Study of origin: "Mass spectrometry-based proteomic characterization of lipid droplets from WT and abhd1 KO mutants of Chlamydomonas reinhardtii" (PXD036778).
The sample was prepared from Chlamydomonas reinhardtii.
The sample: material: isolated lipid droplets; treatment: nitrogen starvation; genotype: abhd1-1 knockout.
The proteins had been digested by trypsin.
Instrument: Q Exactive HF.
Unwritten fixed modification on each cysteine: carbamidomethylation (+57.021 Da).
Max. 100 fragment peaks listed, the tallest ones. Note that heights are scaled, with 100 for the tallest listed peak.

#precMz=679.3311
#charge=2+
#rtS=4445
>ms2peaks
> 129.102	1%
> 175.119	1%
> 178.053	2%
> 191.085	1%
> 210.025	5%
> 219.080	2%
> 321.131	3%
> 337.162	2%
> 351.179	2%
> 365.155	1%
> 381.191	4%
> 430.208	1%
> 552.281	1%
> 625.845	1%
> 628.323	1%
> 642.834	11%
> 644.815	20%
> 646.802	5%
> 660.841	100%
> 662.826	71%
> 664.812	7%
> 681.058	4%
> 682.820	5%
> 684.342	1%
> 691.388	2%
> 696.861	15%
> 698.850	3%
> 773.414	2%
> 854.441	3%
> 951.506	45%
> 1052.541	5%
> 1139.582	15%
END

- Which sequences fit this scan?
  M[Oxidation]ASTPYQLQFR (confidence 99%)

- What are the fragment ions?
  y1 = 175.119, y5 = 691.388, y6 = 854.441, y7 = 951.506, y8 = 1052.541, y9 = 1139.582, b2 = 219.080, a2 = 191.085

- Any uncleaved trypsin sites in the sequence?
  Count: 0.

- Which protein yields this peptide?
  Transmembrane 9 superfamily member (CHLRE_01g024350v5, A8HQ21), residues 94 to 104.

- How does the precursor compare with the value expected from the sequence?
  Since the calculated m/z is 679.3321, the error works out to -1.5 ppm.